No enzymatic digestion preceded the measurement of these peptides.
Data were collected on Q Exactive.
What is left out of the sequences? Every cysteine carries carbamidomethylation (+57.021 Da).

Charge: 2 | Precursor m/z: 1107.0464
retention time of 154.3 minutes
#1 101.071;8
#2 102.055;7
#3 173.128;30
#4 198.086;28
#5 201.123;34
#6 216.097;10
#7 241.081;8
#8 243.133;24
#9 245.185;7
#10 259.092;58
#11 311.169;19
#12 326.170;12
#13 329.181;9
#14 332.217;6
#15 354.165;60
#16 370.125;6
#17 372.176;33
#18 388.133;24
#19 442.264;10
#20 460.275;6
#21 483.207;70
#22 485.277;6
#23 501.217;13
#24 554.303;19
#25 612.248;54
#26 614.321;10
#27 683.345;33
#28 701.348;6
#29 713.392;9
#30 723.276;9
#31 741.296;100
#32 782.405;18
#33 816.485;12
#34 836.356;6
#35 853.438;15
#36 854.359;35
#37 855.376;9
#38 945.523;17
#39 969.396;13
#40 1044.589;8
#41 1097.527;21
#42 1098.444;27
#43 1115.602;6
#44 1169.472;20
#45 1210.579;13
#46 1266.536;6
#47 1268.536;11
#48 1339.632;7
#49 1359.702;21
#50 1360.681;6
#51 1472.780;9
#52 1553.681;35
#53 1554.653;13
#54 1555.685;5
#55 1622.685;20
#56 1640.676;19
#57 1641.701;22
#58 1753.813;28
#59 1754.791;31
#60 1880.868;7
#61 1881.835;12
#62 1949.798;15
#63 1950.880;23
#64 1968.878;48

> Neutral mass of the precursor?
Applying (m/z − 1.00728) × 2 yields 2212.078 Da.

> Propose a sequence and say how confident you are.
(pyro)-QELEEELDEAVERSLQSIL (99%)

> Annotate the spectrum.
245.19 (y2); 332.22 (y3); 460.28 (y4); 816.49 (y7); 945.52 (y8); 1044.59 (y9); 1359.70 (y12); 1472.78 (y13); 241.08 (b2); 354.17 (b3); 483.21 (b4); 612.25 (b5); 741.30 (b6); 854.36 (b7); 969.40 (b8); 1098.44 (b9); 1169.47 (b10); 1268.54 (b11); 1553.68 (b13); 1753.81 (b15); 1881.84 (b16); 1968.88 (b17); 442.26 (y4-H2O); 614.32 (y11-NH3++); 723.28 (b6-H2O); 836.36 (b7-H2O); 1622.69 (b14-H2O); 1950.88 (b17-H2O); 326.17 (a3); 173.13 (int(SL-CO)); 198.09 (int(QS-H2O)); 201.12 (int(SL)); 216.10 (int(QS)); 243.13 (int(EL)); 259.09 (int(EE)); 311.17 (int(SLQ-H2O)); 329.18 (int(SLQ)); 370.13 (int(EEE-H2O)); 372.18 (int(ELE)); 388.13 (int(EEE)); 485.28 (int(RSLQ)); 501.22 (int(ELEE)); 101.07 (imm Q); 102.06 (imm E)

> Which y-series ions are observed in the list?
y2, y3, y4, y7, y8, y9, y12 and y13.

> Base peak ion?
The annotation at m/z 741.296 is b6, which stands for the first 6 residues (QELEEE), charge 1+.